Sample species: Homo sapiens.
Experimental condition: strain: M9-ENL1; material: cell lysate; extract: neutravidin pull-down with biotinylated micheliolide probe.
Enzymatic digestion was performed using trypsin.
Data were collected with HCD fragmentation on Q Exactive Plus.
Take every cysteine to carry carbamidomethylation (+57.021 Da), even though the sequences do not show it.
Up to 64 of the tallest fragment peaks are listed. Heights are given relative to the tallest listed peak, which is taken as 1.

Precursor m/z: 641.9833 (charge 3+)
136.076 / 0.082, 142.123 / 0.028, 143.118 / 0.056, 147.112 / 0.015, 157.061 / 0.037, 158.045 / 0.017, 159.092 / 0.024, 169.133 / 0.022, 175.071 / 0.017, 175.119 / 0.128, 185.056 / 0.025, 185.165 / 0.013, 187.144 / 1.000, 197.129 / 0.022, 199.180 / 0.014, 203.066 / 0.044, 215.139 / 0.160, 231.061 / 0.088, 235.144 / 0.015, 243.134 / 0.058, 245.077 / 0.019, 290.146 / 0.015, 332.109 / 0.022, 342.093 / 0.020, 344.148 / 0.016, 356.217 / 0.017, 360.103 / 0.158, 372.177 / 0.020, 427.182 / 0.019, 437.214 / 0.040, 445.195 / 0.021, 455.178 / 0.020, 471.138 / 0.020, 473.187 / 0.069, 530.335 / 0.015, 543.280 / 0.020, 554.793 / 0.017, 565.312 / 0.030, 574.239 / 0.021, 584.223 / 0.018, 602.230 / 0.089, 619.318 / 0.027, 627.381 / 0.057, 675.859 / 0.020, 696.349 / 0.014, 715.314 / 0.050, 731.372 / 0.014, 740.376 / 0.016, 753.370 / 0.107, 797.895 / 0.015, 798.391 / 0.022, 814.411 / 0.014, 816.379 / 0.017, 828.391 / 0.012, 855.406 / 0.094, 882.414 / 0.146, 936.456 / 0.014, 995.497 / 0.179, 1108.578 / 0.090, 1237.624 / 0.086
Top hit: TLN(deam)DELEIIEGMKFDR
Estimated probability: 98%
Modifications: deamidation on N3
Molecular formula: C83H134N20O30S
Explained intensity: 79%
Bond coverage: 14 of 15
Explained peaks: 175.119 (y1 +R), 290.146 (y2 +D), 437.214 (y3 +F), 565.312 (y4 +K), 696.349 (y5 +M), 753.370 (y6 +G), 882.414 (y7 +E), 995.497 (y8 +I), 1108.578 (y9 +I), 554.793 (y9 2+), 1237.624 (y10 +E), 619.318 (y10 2+), 675.859 (y11 2+ +L), 740.376 (y12 2+ +E), 797.895 (y13 2+ +D), 855.406 (y14 2+ +N(deam)), 215.139 (b2 +TL), 445.195 (b4 +N(deam)D), 574.239 (b5 +E), 731.372 (y12-H2O 2+), 197.129 (b2-H2O), 427.182 (b4-H2O), 187.144 (a2), 203.066 (internal-N(deam)D-CO), 231.061 (internal-N(deam)D), 243.134 (internal-EL), 245.077 (internal-DE), 342.093 (internal-N(deam)DE-H2O), 344.148 (internal-LN(deam)D), 356.217 (internal-LEI), 360.103 (internal-N(deam)DE), 372.177 (internal-ELE), 473.187 (internal-LN(deam)DE), 798.391 (y13 2+ isotope)